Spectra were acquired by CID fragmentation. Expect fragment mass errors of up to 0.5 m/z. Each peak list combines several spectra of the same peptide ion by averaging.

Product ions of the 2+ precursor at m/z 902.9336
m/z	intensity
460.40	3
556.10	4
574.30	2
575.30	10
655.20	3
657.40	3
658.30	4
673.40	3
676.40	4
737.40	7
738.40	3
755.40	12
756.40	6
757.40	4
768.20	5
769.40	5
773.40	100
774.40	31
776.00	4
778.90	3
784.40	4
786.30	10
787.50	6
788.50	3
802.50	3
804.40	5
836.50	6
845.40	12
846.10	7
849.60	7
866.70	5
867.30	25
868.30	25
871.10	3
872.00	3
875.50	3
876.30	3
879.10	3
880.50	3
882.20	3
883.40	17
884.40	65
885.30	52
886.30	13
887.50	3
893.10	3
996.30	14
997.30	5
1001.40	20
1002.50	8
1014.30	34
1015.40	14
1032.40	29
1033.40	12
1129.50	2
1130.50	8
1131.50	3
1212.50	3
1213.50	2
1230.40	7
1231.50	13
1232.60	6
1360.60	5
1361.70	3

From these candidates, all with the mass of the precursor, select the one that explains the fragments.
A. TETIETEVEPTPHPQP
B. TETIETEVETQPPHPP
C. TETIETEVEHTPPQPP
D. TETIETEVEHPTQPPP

A. Ion matches (b and y): 15 for A, 11 for B, 11 for C and 11 for D.

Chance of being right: 0.99
Marked peaks:
- 556.10: b5-H2O
- 574.30: b5
- 575.30: y5
- 658.30: y6-H2O
- 676.40: y6
- 737.40: y13++
- 755.40: y7-H2O
- 773.40: y7
- 774.40: y7 M+1
- 786.30: b7-H2O
- 804.40: b7
- 845.40: b15++
- 884.40: y8-H2O
- 1001.40: y9
- 1002.50: y9 M+1
- 1014.30: b9-H2O
- 1015.40: b9-H2O M+1
- 1032.40: b9
- 1033.40: b9 M+1
- 1129.50: b10
- 1130.50: y10
- 1131.50: y10 M+1
- 1212.50: b11-H2O
- 1231.50: y11
- 1232.60: y11 M+1
- 1360.60: y12
- 1361.70: y12 M+1